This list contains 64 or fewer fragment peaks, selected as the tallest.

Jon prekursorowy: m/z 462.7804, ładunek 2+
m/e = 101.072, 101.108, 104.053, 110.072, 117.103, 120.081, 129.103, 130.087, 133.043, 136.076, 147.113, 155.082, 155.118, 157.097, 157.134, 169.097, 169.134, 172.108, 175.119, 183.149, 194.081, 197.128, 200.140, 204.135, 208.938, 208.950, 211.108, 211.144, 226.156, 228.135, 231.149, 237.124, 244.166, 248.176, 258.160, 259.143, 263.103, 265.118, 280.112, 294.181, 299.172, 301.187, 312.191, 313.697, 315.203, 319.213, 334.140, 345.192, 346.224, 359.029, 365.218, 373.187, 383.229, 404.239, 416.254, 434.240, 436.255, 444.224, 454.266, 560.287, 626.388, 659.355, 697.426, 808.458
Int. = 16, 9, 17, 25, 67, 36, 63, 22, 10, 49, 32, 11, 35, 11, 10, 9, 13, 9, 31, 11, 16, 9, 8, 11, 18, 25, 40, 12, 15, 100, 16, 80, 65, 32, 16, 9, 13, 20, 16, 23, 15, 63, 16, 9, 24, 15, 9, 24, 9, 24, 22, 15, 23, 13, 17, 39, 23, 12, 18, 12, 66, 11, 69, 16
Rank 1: VQAPLTAPK
Match probability: 0.99
Mods: none
Monoisotopic mass: 923.5440 Da
Mass error: +2.4 ppm
Share of listed intensity explained: 43%
Backbone bonds with an ion: 6 of 8
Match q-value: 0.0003
Observed mass: 923.546 Da
Peak assignments: 101.072 Imm-Q, 101.108 Imm-K, 129.103 y1-18, 130.087 y1-17, 147.113 y1, 200.140 a2, 211.108 b2-17, 226.156 y2-18, 228.135 b2, 244.166 y2, 294.181 internal PLT-18, 299.172 b3, 312.191 internal PLT, 313.697 y6^2+, 315.203 y3, 383.229 internal APLT, 404.239 y8-18^2+, 416.254 y4, 454.266 precursor-17^2+, 626.388 y6, 697.426 y7, 808.458 y8-17

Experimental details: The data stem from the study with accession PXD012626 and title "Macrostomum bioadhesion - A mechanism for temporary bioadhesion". Species of origin: Macrostomum lignano. The sample: strain: DV1; material: tail tissue; extract: deglycosylated. The proteins were cleaved with trypsin. MS2 spectra: HCD, acquired on Q Exactive.